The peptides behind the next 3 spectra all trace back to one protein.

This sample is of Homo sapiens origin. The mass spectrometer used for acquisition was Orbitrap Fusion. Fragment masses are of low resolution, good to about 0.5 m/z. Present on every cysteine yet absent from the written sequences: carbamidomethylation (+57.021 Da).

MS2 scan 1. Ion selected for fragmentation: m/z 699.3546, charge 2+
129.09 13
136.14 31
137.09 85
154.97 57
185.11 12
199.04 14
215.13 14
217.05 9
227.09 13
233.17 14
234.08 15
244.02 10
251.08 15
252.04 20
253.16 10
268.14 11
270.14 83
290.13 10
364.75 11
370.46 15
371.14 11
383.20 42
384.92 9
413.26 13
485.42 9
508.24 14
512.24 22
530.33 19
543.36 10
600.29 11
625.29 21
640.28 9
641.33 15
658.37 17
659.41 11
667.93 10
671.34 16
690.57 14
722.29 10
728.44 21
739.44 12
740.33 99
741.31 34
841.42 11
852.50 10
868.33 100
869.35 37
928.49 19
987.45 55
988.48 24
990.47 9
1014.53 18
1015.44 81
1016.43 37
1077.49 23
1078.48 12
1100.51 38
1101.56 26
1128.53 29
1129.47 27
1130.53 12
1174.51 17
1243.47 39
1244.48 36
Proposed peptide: TR[Label:13C(6)15N(4)]DELDQFLDK[Label:13C(6)15N(2)]
Estimated probability: 99%
Fragment matches: {"137.09": "y1-H2O", "154.97": "y1", "251.08": "b2-NH3", "268.14": "b2", "270.14": "y2", "383.20": "y3 or b3", "508.24": "y8++ or b8++", "512.24": "b4", "530.33": "y4", "625.29": "b5", "641.33": "y5-NH3", "658.37": "y5", "690.57": "parent-H2O++", "722.29": "b6-H2O", "740.33": "b6", "741.31": "b6 isotope", "868.33": "b7", "869.35": "b7 isotope", "1015.44": "y8", "1016.43": "y8 isotope", "1128.53": "b9", "1130.53": "y9", "1243.47": "b10", "1244.48": "b10 isotope"}

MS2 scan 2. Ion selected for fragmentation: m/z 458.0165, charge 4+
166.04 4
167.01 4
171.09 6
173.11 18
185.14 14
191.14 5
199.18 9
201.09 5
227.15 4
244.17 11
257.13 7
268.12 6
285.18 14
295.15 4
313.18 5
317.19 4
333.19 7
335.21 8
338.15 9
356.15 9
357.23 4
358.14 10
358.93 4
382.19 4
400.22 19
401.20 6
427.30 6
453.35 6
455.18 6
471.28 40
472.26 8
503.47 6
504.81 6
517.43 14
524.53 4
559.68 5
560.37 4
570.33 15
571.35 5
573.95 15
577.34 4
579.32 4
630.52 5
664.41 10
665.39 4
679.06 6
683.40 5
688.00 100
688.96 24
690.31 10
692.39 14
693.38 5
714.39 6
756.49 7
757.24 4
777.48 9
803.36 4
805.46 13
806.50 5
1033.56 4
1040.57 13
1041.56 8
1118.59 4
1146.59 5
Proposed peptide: VAFHPAR[Label:13C(6)15N(4)]PFLLVASQR[Label:13C(6)15N(4)]
Estimated probability: 99%
Fragment matches: {"171.09": "b2", "185.14": "y1", "295.15": "y2-H2O", "313.18": "y2", "382.19": "y3-H2O", "400.22": "y3", "401.20": "y3 isotope", "455.18": "b4", "471.28": "y4", "517.43": "b9++", "570.33": "y5", "571.35": "y5 isotope", "573.95": "b10++", "683.40": "y6", "688.00": "y12++", "756.49": "y13++", "1033.56": "b9", "1040.57": "y9", "1041.56": "y9 isotope", "1146.59": "b10"}

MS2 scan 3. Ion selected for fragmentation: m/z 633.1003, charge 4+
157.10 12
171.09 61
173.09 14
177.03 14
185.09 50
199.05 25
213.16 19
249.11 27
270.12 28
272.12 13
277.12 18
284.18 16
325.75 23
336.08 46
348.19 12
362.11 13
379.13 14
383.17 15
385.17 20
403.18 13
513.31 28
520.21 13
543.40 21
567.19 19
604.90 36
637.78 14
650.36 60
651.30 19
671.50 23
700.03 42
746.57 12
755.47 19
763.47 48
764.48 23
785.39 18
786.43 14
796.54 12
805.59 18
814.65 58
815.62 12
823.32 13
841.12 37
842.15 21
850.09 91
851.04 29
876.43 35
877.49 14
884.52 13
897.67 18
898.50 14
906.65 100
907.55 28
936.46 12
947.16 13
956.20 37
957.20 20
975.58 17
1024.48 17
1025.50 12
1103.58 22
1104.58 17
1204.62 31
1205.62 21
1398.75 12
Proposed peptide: GDYLAVVLATQGHTQVLIHQLSR[Label:13C(6)15N(4)]
Estimated probability: 99%
Fragment matches: {"173.09": "b2", "185.09": "y1", "272.12": "y2", "325.75": "y5++", "336.08": "b3", "385.17": "y3", "513.31": "y4", "520.21": "b5", "543.40": "y14+++ or y9-H2O++", "567.19": "y15+++", "604.90": "y16+++", "637.78": "y17+++", "650.36": "y5", "651.30": "y5 isotope", "671.50": "y11++", "700.03": "y12++", "763.47": "y6", "764.48": "y6 isotope", "805.59": "y14-H2O++", "814.65": "y14++", "841.12": "y15-H2O++", "850.09": "y15++", "876.43": "y7", "877.49": "y7 isotope", "906.65": "y16++", "947.16": "y17-H2O++", "956.20": "y17++", "975.58": "y8", "1103.58": "y9", "1104.58": "y9 isotope", "1204.62": "y10", "1205.62": "y10 isotope", "1398.75": "y12"}

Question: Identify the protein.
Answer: Ribosome biogenesis protein BOP1 (BOP1, Q14137).

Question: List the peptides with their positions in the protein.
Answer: TRDELDQFLDK (165-175), GDYLAVVLATQGHTQVLIHQLSR (546-568), VAFHPARPFLLVASQR (585-600).

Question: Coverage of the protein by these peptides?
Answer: Residue count: 50 covered of 746 total (7%).